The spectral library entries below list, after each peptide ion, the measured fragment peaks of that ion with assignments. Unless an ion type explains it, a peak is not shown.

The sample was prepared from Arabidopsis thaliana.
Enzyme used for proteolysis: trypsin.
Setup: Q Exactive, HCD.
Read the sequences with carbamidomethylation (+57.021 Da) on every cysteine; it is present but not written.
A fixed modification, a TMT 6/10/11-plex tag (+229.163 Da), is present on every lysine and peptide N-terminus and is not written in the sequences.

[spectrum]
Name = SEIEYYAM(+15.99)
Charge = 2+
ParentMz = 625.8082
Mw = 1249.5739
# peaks
{136.0782, 93} imm Y; {166.0562, 73} y1; {173.0951, 31} y2-CH4SO; {230.1742, 91} cleaved tag; {237.0945, 33} y2
{446.2545, 29} b2; {531.3365, 6} a3; {559.3421, 24} b3; {660.3927, 14} a4; {688.3846, 100} b4
{823.4648, 17} a5; {851.4481, 41} b5; {1014.5285, 7} b6
Confidence in the match: 99%

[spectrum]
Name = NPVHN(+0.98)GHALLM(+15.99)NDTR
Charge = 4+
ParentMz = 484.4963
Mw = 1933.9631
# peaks
{110.0707, 100} imm H; {158.0922, 5} y1-NH3; {175.1178, 25} y1; {230.1689, 35} cleaved tag; {253.0932, 5} HN(+0.98) internal
{259.1387, 7} y2-NH3; {276.1649, 74} y2; {310.1121, 9} HN(+0.98)G internal; {329.5032, 17} b7^3; {339.2004, 6} b4^2
{344.2117, 77} b1; {381.1512, 5} N(+0.98)GHA internal; {391.1931, 5} y3; {396.7163, 5} b5^2; {425.2219, 10} b6^2
{441.2642, 10} b2; {493.7511, 74} b7^2; {505.2339, 12} y4; {506.2448, 4} y4 isotope; {512.3354, 11} a3
{529.2673, 37} b8^2; {540.3333, 26} b3; {585.8141, 7} b9^2; {588.2707, 25} y5-CH4SO; {649.3900, 22} a4
{652.2617, 10} y5; {677.3878, 16} b4; {701.3561, 22} y6-CH4SO; {765.3647, 6} y6; {814.4412, 6} y7-CH4SO
{849.4274, 9} b6; {885.4762, 5} y8-CH4SO
Confidence in the match: 98%

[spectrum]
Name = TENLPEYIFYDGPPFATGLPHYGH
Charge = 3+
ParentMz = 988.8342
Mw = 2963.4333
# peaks
{110.0733, 16} imm H; {120.0829, 49} imm F; {136.0781, 100} imm Y; {155.0838, 8} GP internal; {156.0792, 17} y1
{199.1110, 9} PE-CO internal; {213.1015, 14} y2; {227.1064, 29} PE internal; {230.1740, 37} cleaved tag; {235.1236, 27} PH internal
{376.1670, 26} y3; {390.1725, 11} PEY internal; {398.1875, 7} PHY internal; {455.2107, 6} PHYG internal; {460.2660, 5} b2
{513.2297, 9} y4; {574.3135, 39} b3; {610.2844, 57} y5; {647.3293, 7} y12^2; {659.4056, 26} a4
{687.3992, 89} b4; {723.3663, 6} y6; {780.3945, 8} y7; {881.4371, 13} y8; {885.4955, 10} a6
{913.4985, 83} b6; {952.4870, 10} y9; {1076.5674, 64} b7; {1099.5601, 7} y10; {1189.6516, 23} b8
{1196.6283, 17} y11; {1293.6660, 7} y12; {1336.7303, 7} b9; {1350.6917, 6} y13
Confidence in the match: 99%